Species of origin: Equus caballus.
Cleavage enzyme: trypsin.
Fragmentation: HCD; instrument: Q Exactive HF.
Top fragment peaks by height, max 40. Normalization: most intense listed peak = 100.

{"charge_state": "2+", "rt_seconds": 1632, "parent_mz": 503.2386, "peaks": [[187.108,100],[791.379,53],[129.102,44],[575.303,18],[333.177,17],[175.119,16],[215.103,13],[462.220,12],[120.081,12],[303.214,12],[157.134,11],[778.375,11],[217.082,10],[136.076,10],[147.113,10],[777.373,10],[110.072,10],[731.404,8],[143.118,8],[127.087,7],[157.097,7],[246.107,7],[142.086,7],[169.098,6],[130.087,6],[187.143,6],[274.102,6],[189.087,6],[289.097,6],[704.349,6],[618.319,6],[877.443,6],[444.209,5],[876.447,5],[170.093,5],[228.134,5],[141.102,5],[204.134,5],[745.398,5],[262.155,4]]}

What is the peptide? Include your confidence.
DVSEIEGEK
Chance of being right: 0.99

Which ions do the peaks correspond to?
| m/z | ion |
|---|---|
| 129.102 | y1-H2O+ |
| 130.087 | y1-NH3+ |
| 147.113 | y1+ |
| 187.108 | a2+ |
| 189.087 | internal-SE-CO |
| 215.103 | b2+ |
| 217.082 | internal-SE |
| 333.177 | y3+ |
| 444.209 | y4-H2O+ |
| 462.220 | y4+ |
| 575.303 | y5+ |
| 704.349 | y6+ |
| 791.379 | y7+ |

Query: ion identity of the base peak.
The ion at m/z 187.108 is a2+, corresponding to the first 2 residues (DV), charge 1+, minus CO.

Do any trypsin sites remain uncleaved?
None were missed.